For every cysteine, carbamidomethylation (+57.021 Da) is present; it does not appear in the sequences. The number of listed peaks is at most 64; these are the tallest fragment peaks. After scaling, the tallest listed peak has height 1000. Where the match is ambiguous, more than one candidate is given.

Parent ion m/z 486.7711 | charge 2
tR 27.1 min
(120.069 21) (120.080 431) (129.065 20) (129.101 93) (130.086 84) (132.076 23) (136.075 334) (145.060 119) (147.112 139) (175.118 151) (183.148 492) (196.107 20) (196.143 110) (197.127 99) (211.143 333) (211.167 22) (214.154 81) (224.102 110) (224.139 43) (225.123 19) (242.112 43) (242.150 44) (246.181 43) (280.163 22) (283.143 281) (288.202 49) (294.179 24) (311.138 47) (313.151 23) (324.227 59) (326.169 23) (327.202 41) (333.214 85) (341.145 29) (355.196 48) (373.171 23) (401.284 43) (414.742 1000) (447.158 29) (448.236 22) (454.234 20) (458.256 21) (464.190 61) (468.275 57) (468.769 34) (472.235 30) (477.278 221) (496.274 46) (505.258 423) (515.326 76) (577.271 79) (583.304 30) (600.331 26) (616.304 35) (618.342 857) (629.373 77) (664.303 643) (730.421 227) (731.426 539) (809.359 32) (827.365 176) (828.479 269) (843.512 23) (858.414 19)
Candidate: GSPLLGDSVK
Match probability: 99%
Modified residues: none; Calculated mass: 971.5288 Da; Precursor error: -1.1 ppm; Share of listed intensity explained: 57%; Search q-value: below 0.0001; Source protein: Prion-like-(Q/N-rich)-domain-bearing protein (pqn-27, O02238); Protein positions: 391-400; Observed mass: 971.528 Da
Peak annotations:
129.101,y1-H2O
130.086,y1-NH3
145.060,b2
147.112,y1
183.148,int PL-CO
211.143,int PL
224.102,b3-H2O
242.112,b3
246.181,y2
324.227,int PLL
327.202,a4
333.214,y3
355.196,b4
373.171,int LGDS
414.742,y8²⁺
448.236,y4
458.256,y9²⁺
468.275,b5
496.274,int PLLGD
505.258,y5
583.304,int PLLGDS
600.331,y6-H2O
618.342,y6
731.426,y7
828.479,y8

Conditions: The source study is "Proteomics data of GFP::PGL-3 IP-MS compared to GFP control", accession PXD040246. The origin of the sample is Caenorhabditis elegans. Digestion: trypsin. Precursors were fragmented using HCD; instrument: Orbitrap Exploris 480.